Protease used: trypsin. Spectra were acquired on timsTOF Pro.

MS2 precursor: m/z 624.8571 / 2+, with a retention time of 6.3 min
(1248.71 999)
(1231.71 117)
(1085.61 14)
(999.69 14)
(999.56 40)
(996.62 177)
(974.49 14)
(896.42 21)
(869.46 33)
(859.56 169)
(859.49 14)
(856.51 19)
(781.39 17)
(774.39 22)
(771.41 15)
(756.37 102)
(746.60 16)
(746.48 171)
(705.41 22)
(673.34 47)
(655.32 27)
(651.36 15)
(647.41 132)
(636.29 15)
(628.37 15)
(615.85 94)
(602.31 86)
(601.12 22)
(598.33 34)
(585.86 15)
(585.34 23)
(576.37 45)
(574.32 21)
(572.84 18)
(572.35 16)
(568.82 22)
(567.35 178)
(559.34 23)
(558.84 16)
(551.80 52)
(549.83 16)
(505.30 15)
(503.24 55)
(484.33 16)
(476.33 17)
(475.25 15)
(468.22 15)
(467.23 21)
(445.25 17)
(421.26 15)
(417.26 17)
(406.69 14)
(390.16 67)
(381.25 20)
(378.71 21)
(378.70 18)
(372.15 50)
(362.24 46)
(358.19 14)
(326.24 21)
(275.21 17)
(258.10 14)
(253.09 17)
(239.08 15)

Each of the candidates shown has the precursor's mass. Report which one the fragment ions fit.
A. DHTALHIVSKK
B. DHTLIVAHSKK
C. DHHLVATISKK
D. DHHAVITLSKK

The peptide is DHHLVATISKK (C). Matching b and y ions: 7 for A, 8 for B, 16 for C and 12 for D.

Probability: 99%
Annotation:
y2 +KK	275.21
y3 +S	362.24
y5 +TI	576.37
y6 +A	647.41
y7 +V	746.48
y8 +L	859.56
y9 +H	996.62
y10^2 +H	567.35
b2 +DH	253.09
b3 +H	390.16
b4 +L	503.24
b5 +V	602.31
b6 +A	673.34
b7 +T	774.39
b9 +IS	974.49
b10^2 +K	551.80
b3-H2O	372.15
b7-H2O	756.37
b7-H2O^2	378.70
b8-H2O	869.46
a4	475.25
parent-H2O^2	615.85
parent	1248.71
int HLVA	421.26